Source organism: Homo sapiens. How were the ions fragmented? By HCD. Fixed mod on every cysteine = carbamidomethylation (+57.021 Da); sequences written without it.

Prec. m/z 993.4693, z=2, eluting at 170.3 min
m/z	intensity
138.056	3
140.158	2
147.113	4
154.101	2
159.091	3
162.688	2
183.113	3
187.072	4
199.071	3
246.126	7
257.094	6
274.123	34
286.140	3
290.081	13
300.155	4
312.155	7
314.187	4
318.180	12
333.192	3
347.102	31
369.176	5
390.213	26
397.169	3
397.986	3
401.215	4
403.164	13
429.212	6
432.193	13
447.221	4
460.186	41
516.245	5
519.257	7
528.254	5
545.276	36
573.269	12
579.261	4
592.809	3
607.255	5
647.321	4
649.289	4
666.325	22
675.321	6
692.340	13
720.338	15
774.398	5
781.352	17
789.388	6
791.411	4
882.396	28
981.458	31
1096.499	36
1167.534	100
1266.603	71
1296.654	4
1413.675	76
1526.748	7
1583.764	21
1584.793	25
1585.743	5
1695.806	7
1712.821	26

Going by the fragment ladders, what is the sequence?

With a charge of 2+, the precursor at m/z 993.4693 amounts to 1984.924 Da as a neutral molecule.

y-ion series, C-terminus onward, starting at 19.018 (water plus a proton):
y1 147.113: +128.095 = K
y2 333.192: +186.079 = W
y3 390.213: +57.021 = G
y4 519.257: +129.044 = E
y5 666.325: +147.068 = F
y6 781.352: +115.027 = D
y7 882.396: +101.044 = T
y8 981.458: +99.062 = V
y9 1096.499: +115.041 = D
y10 1167.534: +71.035 = A
y11 1266.603: +99.069 = V
y12 1413.675: +147.072 = F
y13 1526.748: +113.073 = L/I
y14 1583.764: +57.016 = G
y15 1712.821: +129.057 = E
Gap from the last y ion to MH+: 273.11 = possibly C(+57.02) + L/I, or S + W (order not shown)

Reading from the N-terminal end, the b series starts at a proton (1.007):
b2 274.123: +273.116 = possibly C(+57.02) + L/I, or S + W (order not shown)
b3 403.164: +129.041 = E
b4 460.186: +57.022 = G
b5 573.269: +113.083 = L/I
b6 720.338: +147.069 = F

Putting the steps together: <gap 273.116>EGLFVADVTDFEGWK. This is not a full sequence. Each L may be isoleucine.

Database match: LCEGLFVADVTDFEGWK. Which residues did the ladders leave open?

LC(+57.02) accounts for the 273.116 gap (calc. 273.115).
The whole peptide comes to 1984.924 Da, against 1984.924 measured.

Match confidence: 99%
Labelled peaks: 147.113 y1, 159.091 imm W, 187.072 EG internal, 246.126 a2, 274.123 b2, 286.140 VAD internal, 290.081 CE internal, 300.155 EGL internal, 318.180 GLF internal, 333.192 y2, 347.102 CEG internal, 390.213 y3, 403.164 b3, 432.193 a4, 447.221 EGLF internal, 460.186 b4, 519.257 y4, 545.276 a5, 573.269 b5, 666.325 y5, 692.340 a6, 720.338 b6, 781.352 y6, 882.396 y7, 981.458 y8, 1096.499 y9, 1167.534 y10, 1266.603 y11, 1413.675 y12, 1526.748 y13, 1583.764 y14, 1695.806 y15-NH3, 1712.821 y15